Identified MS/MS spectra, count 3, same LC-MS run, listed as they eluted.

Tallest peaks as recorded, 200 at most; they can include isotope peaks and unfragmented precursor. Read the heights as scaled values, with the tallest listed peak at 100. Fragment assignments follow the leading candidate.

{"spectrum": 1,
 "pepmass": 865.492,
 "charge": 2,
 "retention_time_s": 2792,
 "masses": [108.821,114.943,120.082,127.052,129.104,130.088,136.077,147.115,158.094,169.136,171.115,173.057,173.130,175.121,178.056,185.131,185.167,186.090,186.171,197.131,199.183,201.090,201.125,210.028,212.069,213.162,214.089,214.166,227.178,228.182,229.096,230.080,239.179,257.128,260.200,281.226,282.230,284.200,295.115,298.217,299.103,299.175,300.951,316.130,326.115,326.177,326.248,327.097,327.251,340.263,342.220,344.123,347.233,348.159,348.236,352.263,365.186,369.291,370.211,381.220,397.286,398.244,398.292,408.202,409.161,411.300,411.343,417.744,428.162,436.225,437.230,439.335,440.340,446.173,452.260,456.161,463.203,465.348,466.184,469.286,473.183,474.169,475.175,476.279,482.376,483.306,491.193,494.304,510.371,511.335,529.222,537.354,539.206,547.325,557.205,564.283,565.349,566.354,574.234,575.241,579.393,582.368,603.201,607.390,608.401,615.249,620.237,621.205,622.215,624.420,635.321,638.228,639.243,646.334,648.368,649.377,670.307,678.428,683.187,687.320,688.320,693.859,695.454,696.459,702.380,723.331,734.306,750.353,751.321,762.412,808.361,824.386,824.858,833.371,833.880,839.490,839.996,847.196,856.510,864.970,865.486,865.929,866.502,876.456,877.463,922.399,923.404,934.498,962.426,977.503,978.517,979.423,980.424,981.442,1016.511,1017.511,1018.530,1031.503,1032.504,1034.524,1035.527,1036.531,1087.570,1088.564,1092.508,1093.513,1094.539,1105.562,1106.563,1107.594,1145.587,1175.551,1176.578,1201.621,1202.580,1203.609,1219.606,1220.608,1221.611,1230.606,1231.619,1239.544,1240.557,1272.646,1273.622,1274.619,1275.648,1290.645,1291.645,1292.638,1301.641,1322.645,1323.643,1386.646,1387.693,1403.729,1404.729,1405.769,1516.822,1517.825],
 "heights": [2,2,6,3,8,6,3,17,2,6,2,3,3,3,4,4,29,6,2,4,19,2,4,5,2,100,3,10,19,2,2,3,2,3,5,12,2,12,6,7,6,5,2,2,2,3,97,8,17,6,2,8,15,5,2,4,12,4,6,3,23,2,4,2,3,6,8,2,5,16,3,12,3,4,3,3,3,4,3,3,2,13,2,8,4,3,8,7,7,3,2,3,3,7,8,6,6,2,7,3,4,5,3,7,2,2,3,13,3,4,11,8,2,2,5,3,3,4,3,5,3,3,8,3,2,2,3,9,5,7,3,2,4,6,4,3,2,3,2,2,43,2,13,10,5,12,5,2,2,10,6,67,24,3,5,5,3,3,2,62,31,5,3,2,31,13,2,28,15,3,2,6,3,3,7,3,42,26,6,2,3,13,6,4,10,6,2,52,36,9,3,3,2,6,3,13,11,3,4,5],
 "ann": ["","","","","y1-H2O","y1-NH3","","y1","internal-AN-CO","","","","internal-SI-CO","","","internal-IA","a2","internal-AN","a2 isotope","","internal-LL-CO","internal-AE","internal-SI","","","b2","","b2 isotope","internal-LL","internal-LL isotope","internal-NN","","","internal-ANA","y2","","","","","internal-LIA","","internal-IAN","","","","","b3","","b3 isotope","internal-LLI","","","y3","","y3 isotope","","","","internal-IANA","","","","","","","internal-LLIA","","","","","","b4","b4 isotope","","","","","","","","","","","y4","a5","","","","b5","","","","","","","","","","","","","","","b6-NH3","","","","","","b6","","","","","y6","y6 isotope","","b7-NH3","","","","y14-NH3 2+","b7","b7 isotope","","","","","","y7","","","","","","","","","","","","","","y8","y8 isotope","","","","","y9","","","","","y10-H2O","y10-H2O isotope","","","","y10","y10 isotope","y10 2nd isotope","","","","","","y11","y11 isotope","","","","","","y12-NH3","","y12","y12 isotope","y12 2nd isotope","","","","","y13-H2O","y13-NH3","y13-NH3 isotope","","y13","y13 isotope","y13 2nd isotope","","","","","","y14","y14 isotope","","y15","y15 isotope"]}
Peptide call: VLLIANAGTNNTAESIK via the M+1 peak (prob. 99%)
Cleavages seen: 14 of 16; Protein match: 4-hydroxy-tetrahydrodipicolinate synthase (dapA, A0AB35FX98); Precursor neutral mass: 1728.969 Da (M+1 peak)

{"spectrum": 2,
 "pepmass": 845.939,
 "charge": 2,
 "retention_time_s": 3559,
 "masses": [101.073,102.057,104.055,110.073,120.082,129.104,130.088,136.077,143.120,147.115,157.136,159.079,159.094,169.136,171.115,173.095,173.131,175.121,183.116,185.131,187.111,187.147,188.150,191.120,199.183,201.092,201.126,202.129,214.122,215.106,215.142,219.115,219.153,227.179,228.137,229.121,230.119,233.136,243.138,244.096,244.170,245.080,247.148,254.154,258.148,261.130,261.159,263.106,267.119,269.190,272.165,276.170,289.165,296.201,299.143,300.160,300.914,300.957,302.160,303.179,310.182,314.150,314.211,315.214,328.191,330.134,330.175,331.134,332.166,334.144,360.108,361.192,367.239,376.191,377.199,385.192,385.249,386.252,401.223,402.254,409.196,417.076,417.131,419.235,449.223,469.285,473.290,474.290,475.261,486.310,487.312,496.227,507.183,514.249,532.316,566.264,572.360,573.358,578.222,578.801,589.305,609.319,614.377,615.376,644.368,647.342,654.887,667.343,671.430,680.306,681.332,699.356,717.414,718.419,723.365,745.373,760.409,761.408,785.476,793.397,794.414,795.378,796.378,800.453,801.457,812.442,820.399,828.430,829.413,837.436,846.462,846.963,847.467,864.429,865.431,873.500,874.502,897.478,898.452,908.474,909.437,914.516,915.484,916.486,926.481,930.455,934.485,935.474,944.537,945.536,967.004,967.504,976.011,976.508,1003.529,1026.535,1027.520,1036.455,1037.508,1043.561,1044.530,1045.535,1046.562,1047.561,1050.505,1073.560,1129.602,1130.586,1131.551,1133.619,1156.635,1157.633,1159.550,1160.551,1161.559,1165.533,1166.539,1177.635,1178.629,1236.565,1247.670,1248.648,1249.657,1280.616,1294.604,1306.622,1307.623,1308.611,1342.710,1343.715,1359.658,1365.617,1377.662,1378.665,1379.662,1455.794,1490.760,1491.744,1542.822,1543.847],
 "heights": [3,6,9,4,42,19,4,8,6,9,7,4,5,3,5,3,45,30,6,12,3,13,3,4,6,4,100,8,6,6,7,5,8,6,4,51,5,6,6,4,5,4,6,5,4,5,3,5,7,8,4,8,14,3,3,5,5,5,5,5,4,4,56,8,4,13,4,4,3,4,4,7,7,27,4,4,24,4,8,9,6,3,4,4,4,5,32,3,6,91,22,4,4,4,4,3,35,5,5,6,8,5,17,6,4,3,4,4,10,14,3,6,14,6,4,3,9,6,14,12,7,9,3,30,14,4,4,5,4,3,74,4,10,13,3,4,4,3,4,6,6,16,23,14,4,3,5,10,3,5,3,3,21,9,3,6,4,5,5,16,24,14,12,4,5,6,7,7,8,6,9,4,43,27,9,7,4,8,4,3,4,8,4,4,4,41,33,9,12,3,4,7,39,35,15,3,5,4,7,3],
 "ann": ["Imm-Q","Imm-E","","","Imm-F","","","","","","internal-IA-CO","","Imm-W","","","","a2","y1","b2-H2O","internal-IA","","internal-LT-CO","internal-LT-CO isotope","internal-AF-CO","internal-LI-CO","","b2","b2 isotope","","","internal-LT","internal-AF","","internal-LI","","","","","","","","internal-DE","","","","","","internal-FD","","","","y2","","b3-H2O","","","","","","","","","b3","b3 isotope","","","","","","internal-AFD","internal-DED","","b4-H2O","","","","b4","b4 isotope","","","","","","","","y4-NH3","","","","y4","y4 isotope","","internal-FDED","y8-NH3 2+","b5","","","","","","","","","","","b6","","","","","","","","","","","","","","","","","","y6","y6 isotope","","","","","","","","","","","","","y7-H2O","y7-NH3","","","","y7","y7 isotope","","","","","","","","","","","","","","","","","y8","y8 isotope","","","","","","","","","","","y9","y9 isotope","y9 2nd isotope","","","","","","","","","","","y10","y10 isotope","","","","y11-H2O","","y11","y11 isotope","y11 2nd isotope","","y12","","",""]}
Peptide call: SLIAFDEDWQPLTR (prob. 99%)
Cleavages seen: 10 of 13; Protein match: Gluconokinase (gntK, A0AB35G0H5); Precursor neutral mass: 1689.863 Da

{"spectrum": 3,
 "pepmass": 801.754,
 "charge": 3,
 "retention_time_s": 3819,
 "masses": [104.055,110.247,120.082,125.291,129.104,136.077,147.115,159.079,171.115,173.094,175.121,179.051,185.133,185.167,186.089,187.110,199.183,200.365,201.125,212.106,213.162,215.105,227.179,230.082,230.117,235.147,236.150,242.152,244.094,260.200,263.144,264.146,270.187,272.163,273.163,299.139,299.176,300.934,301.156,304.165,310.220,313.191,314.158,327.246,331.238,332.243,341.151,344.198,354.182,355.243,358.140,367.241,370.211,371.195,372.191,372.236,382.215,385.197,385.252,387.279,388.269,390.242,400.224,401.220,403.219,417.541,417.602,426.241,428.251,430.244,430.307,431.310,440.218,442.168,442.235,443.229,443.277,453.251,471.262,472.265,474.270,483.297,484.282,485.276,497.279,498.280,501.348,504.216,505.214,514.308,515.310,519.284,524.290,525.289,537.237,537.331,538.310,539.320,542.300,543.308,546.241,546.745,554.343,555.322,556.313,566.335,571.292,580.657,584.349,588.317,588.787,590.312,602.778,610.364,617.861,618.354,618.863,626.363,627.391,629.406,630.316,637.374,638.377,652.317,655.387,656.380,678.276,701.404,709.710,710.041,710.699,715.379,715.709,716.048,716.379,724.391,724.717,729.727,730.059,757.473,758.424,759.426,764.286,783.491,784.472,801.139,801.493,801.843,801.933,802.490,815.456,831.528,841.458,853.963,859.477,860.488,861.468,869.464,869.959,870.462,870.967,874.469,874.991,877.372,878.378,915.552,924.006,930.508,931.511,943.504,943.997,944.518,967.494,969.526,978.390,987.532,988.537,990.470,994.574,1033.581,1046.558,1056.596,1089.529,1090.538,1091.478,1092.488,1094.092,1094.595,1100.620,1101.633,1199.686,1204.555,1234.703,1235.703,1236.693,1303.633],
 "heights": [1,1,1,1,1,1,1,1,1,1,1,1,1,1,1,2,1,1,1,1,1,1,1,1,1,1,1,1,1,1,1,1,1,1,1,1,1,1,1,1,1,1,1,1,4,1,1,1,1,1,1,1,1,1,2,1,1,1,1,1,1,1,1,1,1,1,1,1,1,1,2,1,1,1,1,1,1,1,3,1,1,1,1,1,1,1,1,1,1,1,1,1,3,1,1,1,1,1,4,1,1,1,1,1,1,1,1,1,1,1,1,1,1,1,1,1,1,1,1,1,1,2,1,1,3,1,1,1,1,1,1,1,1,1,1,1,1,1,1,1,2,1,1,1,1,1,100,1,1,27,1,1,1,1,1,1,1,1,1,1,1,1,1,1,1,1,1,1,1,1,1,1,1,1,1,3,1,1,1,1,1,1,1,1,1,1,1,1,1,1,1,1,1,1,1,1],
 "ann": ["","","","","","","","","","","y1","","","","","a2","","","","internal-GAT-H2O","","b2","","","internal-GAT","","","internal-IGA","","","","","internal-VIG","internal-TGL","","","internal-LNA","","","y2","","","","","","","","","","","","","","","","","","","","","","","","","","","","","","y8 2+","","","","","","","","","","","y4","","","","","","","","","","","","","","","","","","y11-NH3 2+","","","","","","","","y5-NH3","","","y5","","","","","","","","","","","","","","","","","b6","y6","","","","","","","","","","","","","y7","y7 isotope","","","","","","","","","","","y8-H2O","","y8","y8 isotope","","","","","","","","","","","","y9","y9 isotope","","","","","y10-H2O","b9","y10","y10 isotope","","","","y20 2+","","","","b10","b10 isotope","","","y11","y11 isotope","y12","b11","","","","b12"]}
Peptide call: DVPNEVNADIIVIGATGLNAVER with an aluminium ion in place of three protons (+23.958 Da); the site is not settled (prob. 90%)
Protein match: Universal stress protein (KII88_08655, A0AB35G1F1); Precursor neutral mass: 2402.240 Da

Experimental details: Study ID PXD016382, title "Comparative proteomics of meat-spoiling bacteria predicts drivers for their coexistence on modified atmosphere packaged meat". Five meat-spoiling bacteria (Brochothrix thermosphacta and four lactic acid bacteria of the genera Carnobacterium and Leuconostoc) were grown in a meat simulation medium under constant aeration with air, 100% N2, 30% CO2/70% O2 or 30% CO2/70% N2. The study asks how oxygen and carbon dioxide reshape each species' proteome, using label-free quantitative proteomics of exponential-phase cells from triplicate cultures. Experimental condition: material: bacterial cells; medium: meat simulation medium; time: exponential growth phase. Protein digestion was performed with trypsin. Spectra from Q Exactive HF-X, fragmentation method HCD.